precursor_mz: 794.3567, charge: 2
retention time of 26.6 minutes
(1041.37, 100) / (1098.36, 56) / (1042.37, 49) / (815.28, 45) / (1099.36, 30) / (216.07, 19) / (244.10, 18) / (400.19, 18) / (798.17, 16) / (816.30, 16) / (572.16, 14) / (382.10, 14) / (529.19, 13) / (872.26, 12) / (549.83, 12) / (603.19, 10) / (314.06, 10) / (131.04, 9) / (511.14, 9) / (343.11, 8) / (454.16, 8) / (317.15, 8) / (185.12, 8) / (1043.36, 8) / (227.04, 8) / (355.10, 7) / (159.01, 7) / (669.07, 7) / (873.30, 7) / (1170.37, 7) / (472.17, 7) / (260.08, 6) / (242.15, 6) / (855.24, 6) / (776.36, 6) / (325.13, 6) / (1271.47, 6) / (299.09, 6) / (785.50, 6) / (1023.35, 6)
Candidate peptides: {"[Carbamidomethyl]-TGTTEPEPDTEEPK": "very likely, 85%"}
Modified residues: carbamidomethylation on the N-terminus | Theoretical neutral mass: 1586.6948 Da | Mass error: +2.6 ppm | Intensity explained: 58% | Backbone bonds with an ion: 8 of 13 | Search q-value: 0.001 | Neutral mass: 1586.699 Da | Order not fixed by the main ion series: P6-E7, P8-D9, T10-E12, P13-K14
Explained peaks:
131.04,a1
159.01,b1
216.07,b2
227.04,y2-NH3
244.10,y2
299.09,b3-H2O
317.15,b3
355.10,y3-H2O
400.19,b4-H2O
529.19,b5-H2O
603.19,y5
785.50,prec-H2O 2+
815.28,y7
816.30,y7 isotope
1023.35,y9-H2O
1041.37,y9
1042.37,y9 isotope
1170.37,y10
1271.47,y11

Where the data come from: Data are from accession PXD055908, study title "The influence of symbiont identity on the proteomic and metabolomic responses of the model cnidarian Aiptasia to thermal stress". The biological source of the sample is Exaiptasia diaphana. Experimental condition: material: host tissue fraction (symbionts removed). Protein digestion was performed with trypsin. Spectra from Orbitrap Fusion Lumos, fragmentation method HCD. Expect fragment mass errors of up to 0.5 m/z.